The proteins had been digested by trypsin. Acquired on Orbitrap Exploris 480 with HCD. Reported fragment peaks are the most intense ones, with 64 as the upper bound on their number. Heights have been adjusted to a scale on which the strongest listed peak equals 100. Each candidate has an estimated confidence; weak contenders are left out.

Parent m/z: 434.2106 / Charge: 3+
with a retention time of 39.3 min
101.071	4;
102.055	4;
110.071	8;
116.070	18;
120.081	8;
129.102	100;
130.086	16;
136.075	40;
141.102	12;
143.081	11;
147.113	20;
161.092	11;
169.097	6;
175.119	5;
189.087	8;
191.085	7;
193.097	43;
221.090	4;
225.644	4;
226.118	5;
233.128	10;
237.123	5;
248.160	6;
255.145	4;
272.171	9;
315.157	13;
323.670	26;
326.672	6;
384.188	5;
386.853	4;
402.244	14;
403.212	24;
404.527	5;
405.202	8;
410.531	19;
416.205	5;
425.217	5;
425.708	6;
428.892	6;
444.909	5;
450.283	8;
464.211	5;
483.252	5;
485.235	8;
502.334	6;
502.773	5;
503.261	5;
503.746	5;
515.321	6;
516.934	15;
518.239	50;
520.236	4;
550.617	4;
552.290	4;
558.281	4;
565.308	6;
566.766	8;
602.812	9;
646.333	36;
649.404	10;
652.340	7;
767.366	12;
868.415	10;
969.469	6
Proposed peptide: APYTTN[Deamidated]SDFRK
ID confidence: almost certain
Modifications: deamidation on N6; Molecular formula: C57H85N15O20; Error: +0.3 ppm; Explained intensity: 41%; Backbone bonds with an ion: 9 of 10; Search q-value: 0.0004; Precursor neutral mass: 1299.610 Da
Marked peaks:
101.071	4 ?;
102.055	4 ?;
110.071	8 ?;
116.070	18 ?;
120.081	8 imm. F;
129.102	100 y1-H2O+;
130.086	16 y1-NH3+;
136.075	40 imm. Y;
141.102	12 a2+;
143.081	11 ?;
147.113	20 y1+;
161.092	11 ?;
169.097	6 b2+;
175.119	5 ?;
189.087	8 ?;
191.085	7 ?;
193.097	43 ?;
221.090	4 ?;
225.644	4 y3++;
226.118	5 ?;
233.128	10 ?;
237.123	5 ?;
248.160	6 ?;
255.145	4 ?;
272.171	9 ?;
315.157	13 ?;
323.670	26 ?;
326.672	6 y5++;
384.188	5 y6++;
386.853	4 ?;
402.244	14 ?;
403.212	24 ?;
404.527	5 ?;
405.202	8 ?;
410.531	19 y10+++;
416.205	5 ?;
425.217	5 ?;
425.708	6 y7-H2O++;
428.892	6 ?;
444.909	5 ?;
450.283	8 y3+;
464.211	5 ?;
483.252	5 ?;
485.235	8 y8++;
502.334	6 ?;
502.773	5 ?;
503.261	5 ?;
503.746	5 ?;
515.321	6 ?;
516.934	15 ?;
518.239	50 ?;
520.236	4 ?;
550.617	4 ?;
552.290	4 ?;
558.281	4 ?;
565.308	6 y4+;
566.766	8 y9++;
602.812	9 ?;
646.333	36 ?;
649.404	10 ?;
652.340	7 y5+;
767.366	12 y6+;
868.415	10 y7+;
969.469	6 y8+